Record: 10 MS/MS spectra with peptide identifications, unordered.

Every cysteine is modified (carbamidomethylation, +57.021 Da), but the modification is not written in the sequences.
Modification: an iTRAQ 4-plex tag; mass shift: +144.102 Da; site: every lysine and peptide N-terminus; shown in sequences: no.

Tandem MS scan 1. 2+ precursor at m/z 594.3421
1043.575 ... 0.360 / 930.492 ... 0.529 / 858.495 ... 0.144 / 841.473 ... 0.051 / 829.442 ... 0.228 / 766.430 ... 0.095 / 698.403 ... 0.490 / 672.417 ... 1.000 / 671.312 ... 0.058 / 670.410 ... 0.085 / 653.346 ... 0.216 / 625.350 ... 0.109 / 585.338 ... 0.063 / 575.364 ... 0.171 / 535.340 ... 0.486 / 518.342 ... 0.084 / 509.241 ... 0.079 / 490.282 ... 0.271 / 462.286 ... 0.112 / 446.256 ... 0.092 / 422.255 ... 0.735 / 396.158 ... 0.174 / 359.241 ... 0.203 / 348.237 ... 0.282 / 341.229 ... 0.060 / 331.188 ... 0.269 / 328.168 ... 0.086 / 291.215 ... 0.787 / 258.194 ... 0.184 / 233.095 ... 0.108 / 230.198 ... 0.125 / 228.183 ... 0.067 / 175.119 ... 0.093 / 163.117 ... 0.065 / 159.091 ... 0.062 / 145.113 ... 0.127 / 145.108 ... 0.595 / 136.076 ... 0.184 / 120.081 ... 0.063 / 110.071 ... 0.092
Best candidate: ITMYLMK (almost certain, 99%)
Modifications: only the fixed ones | Formula: C49[13C]6H94N10[15N]2O12S2 | Calculated monoisotopic mass: 1186.6698 Da | Organism: Mus musculus
Fragment ions: Y immonium at 136.076; intact tag at 145.108; a(1) at 230.198; int. TM at 233.095; b(1) at 258.194; y(1) at 291.215; b(2)-H2O at 341.229; b(2) at 359.241; int. TMY at 396.158; y(2) at 422.255; a(3) at 462.286; b(3) at 490.282; int. TMYL at 509.241; y(3) at 535.340; prec-H2O++ at 585.338; a(4) at 625.350; b(4) at 653.346; y(4) at 698.403; b(5) at 766.430; y(5) at 829.442; y(6) at 930.492

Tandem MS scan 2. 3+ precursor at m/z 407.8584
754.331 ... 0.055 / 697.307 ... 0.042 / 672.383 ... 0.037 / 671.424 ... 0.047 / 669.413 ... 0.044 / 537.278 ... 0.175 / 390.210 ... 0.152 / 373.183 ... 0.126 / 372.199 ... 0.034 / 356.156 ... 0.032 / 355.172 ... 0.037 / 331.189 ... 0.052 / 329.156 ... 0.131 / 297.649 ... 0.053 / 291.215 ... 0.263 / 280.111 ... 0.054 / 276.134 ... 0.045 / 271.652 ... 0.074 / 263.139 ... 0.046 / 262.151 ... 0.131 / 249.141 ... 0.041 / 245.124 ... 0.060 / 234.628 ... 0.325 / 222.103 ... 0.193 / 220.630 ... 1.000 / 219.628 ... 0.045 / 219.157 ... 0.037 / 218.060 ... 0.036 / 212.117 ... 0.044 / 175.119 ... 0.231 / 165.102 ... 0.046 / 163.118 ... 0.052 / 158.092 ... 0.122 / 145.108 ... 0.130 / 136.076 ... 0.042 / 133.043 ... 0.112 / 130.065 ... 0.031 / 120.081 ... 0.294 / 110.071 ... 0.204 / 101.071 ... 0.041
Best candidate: WHGCFQSR (highly likely, 90%)
Modifications: only the fixed ones | Formula: C51[13C]3H76N17[15N]O13S | Calculated monoisotopic mass: 1220.5631 Da | Organism: Mus musculus
Fragment ions: Q immonium at 101.071; H immonium at 110.071; F immonium at 120.081; C(cam) immonium at 133.043; intact tag at 145.108; y(1)-NH3 at 158.092; y(1) at 175.119; int. GC at 218.060; b(2)++ at 234.628; y(2)-NH3 at 245.124; y(2) at 262.151; b(3)++ at 263.139; int. FQ at 276.134; b(1) at 331.189; y(3)-H2O at 372.199; y(3)-NH3 at 373.183; y(3) at 390.210; y(4) at 537.278; y(5) at 697.307; y(6) at 754.331

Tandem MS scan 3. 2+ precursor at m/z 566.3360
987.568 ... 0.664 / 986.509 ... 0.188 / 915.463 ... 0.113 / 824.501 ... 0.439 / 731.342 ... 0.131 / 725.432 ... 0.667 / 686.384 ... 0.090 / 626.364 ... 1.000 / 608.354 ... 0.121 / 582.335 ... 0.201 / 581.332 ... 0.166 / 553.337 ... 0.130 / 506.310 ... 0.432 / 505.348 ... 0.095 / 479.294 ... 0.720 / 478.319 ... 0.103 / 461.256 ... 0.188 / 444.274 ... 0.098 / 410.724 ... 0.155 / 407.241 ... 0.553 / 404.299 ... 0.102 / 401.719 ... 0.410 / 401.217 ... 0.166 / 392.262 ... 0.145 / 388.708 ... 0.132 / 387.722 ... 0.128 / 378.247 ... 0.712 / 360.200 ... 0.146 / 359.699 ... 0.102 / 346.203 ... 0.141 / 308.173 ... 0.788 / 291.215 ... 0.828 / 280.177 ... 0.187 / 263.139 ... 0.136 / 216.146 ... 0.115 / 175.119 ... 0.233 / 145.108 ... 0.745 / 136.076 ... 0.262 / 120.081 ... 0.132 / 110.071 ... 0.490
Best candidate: YVVFTSK (almost certain, 99%)
Modifications: only the fixed ones | Formula: C49[13C]6H86N10[15N]2O13 | Calculated monoisotopic mass: 1130.6579 Da | Organism: Mus musculus
Fragment ions: F immonium at 120.081; Y immonium at 136.076; intact tag at 145.108; a(1) at 280.177; y(1) at 291.215; b(1) at 308.173; y(2) at 378.247; b(2) at 407.241; a(3) at 478.319; y(3) at 479.294; b(3) at 506.310; y(4)-H2O at 608.354; y(4) at 626.364; y(5) at 725.432; y(6) at 824.501

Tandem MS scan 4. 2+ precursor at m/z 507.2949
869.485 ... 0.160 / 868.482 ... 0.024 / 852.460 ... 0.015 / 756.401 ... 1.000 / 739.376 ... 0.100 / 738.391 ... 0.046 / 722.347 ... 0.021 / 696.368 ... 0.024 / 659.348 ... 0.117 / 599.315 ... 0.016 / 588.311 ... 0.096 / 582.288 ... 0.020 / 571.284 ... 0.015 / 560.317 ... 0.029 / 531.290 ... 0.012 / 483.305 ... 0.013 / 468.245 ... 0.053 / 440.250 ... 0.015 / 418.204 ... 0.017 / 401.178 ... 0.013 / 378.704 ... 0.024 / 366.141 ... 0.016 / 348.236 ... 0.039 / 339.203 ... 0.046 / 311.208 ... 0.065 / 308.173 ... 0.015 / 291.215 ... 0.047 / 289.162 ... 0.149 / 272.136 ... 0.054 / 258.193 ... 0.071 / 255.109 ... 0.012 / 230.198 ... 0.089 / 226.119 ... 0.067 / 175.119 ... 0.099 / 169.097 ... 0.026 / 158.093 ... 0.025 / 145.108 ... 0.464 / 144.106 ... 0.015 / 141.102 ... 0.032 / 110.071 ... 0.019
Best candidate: IPAGLENR (almost certain, 99%)
Modifications: only the fixed ones | Formula: C41[13C]3H76N13[15N]O13 | Calculated monoisotopic mass: 1012.5787 Da | Organism: Mus musculus
Fragment ions: int. PA-CO at 141.102; intact tag at 145.108; y(1)-NH3 at 158.093; int. PA at 169.097; y(1) at 175.119; int. PAG at 226.119; a(1) at 230.198; b(1) at 258.193; y(2)-NH3 at 272.136; y(2) at 289.162; int. PAGL at 339.203; y(7)++ at 378.704; y(3)-NH3 at 401.178; y(3) at 418.204; int. PAGLE at 468.245; b(4) at 483.305; y(4) at 531.290; y(5)-NH3 at 571.284; int. PAGLEN at 582.288; y(5) at 588.311; y(6) at 659.348; y(7)-H2O at 738.391; y(7)-NH3 at 739.376; y(7) at 756.401

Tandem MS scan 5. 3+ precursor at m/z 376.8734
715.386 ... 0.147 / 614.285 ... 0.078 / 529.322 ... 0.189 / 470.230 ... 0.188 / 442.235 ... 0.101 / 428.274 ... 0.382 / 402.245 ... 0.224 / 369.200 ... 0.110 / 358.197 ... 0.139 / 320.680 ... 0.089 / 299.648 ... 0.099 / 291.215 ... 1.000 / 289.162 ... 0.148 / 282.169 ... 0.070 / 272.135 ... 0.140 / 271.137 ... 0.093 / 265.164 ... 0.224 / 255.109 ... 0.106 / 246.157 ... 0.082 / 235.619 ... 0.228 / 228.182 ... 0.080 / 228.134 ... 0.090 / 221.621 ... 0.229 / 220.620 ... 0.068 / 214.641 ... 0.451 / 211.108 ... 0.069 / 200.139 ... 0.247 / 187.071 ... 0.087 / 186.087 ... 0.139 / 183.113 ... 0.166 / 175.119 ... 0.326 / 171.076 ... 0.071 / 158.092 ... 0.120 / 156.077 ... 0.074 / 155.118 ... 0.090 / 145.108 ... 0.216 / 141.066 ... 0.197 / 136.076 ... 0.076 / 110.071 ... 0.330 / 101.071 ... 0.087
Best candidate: HSMNILNR (almost certain, 99%)
Modifications: only the fixed ones | Formula: C44[13C]3H81N16[15N]O13S | Calculated monoisotopic mass: 1127.5991 Da
Fragment ions: H immonium at 110.071; intact tag at 145.108; y(1)-NH3 at 158.092; y(1) at 175.119; y(2)-NH3 at 272.135; b(1) at 282.169; y(2) at 289.162; b(2) at 369.200; y(3) at 402.245; b(4) at 614.285

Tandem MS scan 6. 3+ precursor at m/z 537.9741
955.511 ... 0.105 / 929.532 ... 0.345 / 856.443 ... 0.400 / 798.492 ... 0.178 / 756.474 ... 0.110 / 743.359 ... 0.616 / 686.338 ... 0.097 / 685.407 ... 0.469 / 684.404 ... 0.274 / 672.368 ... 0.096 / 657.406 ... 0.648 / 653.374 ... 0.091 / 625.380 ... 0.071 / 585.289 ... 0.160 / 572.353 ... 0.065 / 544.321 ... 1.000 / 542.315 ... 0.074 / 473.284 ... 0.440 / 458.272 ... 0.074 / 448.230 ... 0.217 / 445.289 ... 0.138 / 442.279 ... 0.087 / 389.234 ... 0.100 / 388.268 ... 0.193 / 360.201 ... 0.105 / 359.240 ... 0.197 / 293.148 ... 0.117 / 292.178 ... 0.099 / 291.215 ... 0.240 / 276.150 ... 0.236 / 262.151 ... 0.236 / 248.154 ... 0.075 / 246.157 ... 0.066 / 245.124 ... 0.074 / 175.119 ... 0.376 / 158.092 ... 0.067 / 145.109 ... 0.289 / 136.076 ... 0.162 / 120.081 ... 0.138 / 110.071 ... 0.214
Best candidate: TNLALVIGTHSWR (almost certain, 98%)
Modifications: only the fixed ones | Formula: C70[13C]3H118N21[15N]O19 | Calculated monoisotopic mass: 1610.9015 Da
Fragment ions: H immonium at 110.071; intact tag at 145.109; y(1)-NH3 at 158.092; y(1) at 175.119; b(1) at 246.157; y(4)++ at 293.148; b(2) at 360.201; a(3) at 445.289; y(3) at 448.230; b(3) at 473.284; b(4) at 544.321; y(4) at 585.289; b(5) at 657.406; y(5) at 686.338; y(6) at 743.359; b(6) at 756.474; y(7) at 856.443; y(8) at 955.511

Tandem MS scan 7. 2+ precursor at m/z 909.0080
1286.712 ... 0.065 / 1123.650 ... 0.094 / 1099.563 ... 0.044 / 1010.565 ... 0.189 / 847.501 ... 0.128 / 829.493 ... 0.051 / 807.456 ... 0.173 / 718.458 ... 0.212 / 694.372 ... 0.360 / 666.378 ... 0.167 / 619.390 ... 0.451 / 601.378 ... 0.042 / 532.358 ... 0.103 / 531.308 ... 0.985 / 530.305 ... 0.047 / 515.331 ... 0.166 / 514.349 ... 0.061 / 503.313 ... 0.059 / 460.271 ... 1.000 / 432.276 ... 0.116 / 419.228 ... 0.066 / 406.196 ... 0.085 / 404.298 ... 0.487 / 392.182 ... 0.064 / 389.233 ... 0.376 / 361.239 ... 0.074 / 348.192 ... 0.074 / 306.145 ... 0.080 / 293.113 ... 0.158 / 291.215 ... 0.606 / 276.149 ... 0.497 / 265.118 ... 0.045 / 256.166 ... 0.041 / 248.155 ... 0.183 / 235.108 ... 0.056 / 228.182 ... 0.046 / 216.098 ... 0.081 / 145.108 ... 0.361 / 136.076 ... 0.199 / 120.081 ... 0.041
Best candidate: MLAAYLYEVSQLK (almost certain, 99%)
Modifications: only the fixed ones | Formula: C79[13C]6H137N17[15N]2O22S | Calculated monoisotopic mass: 1816.0048 Da | Organism: Mus musculus
Fragment ions: Y immonium at 136.076; intact tag at 145.108; int. SQ at 216.098; int. AY at 235.108; a(1) at 248.155; int. LAA at 256.166; int. YE-CO at 265.118; b(1) at 276.149; y(1) at 291.215; int. YE at 293.113; int. AAY at 306.145; int. AYL at 348.192; a(2) at 361.239; b(2) at 389.233; int. YEV at 392.182; y(2) at 404.298; int. LYE at 406.196; int. LAAY at 419.228; a(3) at 432.276; b(3) at 460.271; a(4) at 503.313; y(3)-H2O at 514.349; y(3)-NH3 at 515.331; b(4) at 531.308; y(3) at 532.358; y(4)-H2O at 601.378; y(4) at 619.390; a(5) at 666.378; b(5) at 694.372; y(5) at 718.458; b(6) at 807.456; y(6)-H2O at 829.493; y(6) at 847.501; y(7) at 1010.565; b(8) at 1099.563; y(8) at 1123.650; y(9) at 1286.712

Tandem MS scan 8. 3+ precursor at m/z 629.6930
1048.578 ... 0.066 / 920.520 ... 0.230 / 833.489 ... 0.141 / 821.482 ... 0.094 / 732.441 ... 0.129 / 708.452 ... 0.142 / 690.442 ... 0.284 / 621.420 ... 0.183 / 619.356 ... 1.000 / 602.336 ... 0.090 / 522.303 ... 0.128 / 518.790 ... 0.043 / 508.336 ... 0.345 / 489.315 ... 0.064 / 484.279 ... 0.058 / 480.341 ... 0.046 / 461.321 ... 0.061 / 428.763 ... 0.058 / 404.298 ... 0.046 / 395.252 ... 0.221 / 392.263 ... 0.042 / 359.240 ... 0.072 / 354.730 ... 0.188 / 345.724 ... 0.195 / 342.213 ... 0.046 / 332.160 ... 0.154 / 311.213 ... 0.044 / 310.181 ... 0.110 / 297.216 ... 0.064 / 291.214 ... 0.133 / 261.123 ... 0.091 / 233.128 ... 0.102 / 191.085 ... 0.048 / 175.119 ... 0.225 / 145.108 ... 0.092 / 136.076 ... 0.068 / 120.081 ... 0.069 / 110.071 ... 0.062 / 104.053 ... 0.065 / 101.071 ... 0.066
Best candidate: IHLISMQSTIPYALR (almost certain, 99%)
Modifications: only the fixed ones | Formula: C83[13C]3H143N22[15N]O22S | Calculated monoisotopic mass: 1886.0570 Da | Organism: Mus musculus
Fragment ions: Q immonium at 101.071; M immonium at 104.053; H immonium at 110.071; Y immonium at 136.076; intact tag at 145.108; y(1) at 175.119; int. PY-CO at 233.128; int. PY at 261.123; y(5)++ at 310.181; b(4)++ at 311.213; int. PYA at 332.160; y(3)-NH3 at 342.213; b(5)-H2O++ at 345.724; b(5)++ at 354.730; y(3) at 359.240; b(2) at 395.252; a(3) at 480.341; b(7)++ at 484.279; b(3) at 508.336; b(8)-H2O++ at 518.790; y(4) at 522.303; y(5) at 619.356; b(4) at 621.420; b(5)-H2O at 690.442; b(5) at 708.452; y(6) at 732.441; b(6)-H2O at 821.482; y(7) at 833.489; y(8) at 920.520; y(9) at 1048.578

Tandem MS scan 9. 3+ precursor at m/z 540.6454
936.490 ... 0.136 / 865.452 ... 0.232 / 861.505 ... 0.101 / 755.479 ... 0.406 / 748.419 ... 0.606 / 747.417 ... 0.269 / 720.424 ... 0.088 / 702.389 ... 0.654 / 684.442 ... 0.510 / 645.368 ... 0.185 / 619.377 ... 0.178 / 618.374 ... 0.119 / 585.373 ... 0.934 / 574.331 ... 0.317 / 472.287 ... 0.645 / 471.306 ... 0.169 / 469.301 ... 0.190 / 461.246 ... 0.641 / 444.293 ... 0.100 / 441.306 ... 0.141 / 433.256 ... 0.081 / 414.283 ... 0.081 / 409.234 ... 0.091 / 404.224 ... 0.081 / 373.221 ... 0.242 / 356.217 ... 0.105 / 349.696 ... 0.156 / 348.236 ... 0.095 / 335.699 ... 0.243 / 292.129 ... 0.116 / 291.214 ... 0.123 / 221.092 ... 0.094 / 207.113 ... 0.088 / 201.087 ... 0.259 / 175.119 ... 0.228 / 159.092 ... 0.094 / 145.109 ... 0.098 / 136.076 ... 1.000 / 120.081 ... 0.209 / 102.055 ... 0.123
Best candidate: DIVLVAYGALGTQR (almost certain, 99%)
Modifications: only the fixed ones | Formula: C70[13C]3H122N19[15N]O21 | Calculated monoisotopic mass: 1618.9164 Da
Fragment ions: Y immonium at 136.076; intact tag at 145.109; y(1) at 175.119; int. YG at 221.092; int. AYG at 292.129; b(2) at 373.221; y(3) at 404.224; a(3) at 444.293; y(4) at 461.246; b(3) at 472.287; y(5) at 574.331; b(4) at 585.373; y(6) at 645.368; b(5) at 684.442; y(7) at 702.389; b(6) at 755.479; y(8) at 865.452; y(9) at 936.490

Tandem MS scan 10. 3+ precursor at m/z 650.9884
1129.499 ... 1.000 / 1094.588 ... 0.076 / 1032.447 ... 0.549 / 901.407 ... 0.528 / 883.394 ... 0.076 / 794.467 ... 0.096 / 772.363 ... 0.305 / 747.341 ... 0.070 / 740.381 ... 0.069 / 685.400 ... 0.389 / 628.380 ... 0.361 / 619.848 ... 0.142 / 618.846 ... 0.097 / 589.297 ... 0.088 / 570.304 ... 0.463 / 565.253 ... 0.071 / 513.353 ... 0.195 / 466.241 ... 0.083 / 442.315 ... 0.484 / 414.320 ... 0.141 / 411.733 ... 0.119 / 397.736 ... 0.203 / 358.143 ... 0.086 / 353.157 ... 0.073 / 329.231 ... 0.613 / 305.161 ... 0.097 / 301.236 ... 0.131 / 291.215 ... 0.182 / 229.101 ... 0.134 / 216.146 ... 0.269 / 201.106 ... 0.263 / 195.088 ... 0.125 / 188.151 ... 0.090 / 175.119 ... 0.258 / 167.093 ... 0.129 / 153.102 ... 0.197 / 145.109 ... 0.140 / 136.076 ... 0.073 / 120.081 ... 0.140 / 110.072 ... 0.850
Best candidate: AIIADGHPMESDTFFR (almost certain, 99%)
Modifications: only the fixed ones | Formula: C84[13C]3H131N22[15N]O26S | Calculated monoisotopic mass: 1949.9427 Da | Organism: Mus musculus
Fragment ions: H immonium at 110.072; F immonium at 120.081; intact tag at 145.109; int. GH-CO at 167.093; y(1) at 175.119; a(1) at 188.151; int. GH at 195.088; int. PM-CO at 201.106; b(1) at 216.146; int. PM at 229.101; a(2) at 301.236; y(2)-NH3 at 305.161; b(2) at 329.231; int. PME at 358.143; b(7)++ at 411.733; a(3) at 414.320; b(3) at 442.315; b(4) at 513.353; y(9)++ at 565.253; y(4) at 570.304; b(5) at 628.380; b(6) at 685.400; y(6) at 772.363; y(7)-H2O at 883.394; y(7) at 901.407; y(8) at 1032.447; y(9) at 1129.499

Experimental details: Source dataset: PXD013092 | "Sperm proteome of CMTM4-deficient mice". The sample comes from Mus musculus. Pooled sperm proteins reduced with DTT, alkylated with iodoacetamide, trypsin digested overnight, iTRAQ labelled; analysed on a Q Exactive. Sample details: material: sperm; itraq mix: Cmtm4 knockout and wild type. Digestion of the proteins employed trypsin. Mass spectrometer: Q Exactive.